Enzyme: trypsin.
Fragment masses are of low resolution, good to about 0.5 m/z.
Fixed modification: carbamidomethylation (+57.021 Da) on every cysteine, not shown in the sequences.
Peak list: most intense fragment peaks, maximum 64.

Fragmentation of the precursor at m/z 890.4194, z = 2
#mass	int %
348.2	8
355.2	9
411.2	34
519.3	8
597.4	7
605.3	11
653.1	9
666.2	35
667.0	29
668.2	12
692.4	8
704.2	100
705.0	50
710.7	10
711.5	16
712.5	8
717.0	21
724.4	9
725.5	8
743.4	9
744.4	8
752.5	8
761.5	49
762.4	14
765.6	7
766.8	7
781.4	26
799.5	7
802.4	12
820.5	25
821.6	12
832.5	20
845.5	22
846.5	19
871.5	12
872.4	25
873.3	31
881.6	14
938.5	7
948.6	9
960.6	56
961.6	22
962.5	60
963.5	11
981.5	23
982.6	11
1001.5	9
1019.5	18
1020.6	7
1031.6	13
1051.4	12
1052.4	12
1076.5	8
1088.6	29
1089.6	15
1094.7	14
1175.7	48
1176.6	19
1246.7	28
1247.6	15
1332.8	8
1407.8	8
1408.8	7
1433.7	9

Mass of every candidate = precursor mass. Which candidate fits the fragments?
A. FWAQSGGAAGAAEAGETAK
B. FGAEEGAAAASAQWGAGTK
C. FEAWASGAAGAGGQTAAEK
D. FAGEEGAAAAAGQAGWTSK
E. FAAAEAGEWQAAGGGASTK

The answer is C, FEAWASGAAGAGGQTAAEK.

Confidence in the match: 99%
Interpreted peaks:
y5	519.3
y8	761.5
y9	832.5
y11	960.6
y12	1031.6
y13	1088.6
y14	1175.7
y15	1246.7
y16²⁺	717.0
y17²⁺	752.5
b3	348.2
b5	605.3
b6	692.4
b8	820.5
b10	948.6
b11	1019.5
b12	1076.5
b16	1433.7
y10-H2O	871.5
b8-H2O	802.4
b11-H2O	1001.5
y8-H2O or y17-H2O²⁺	743.4
parent-H2O²⁺	881.6
y8 iso1	762.4
b8 iso1	821.6
y11 iso1	961.6
b11 iso1	1020.6
y13 iso1	1089.6
y14 iso1	1176.6
y15 iso1	1247.6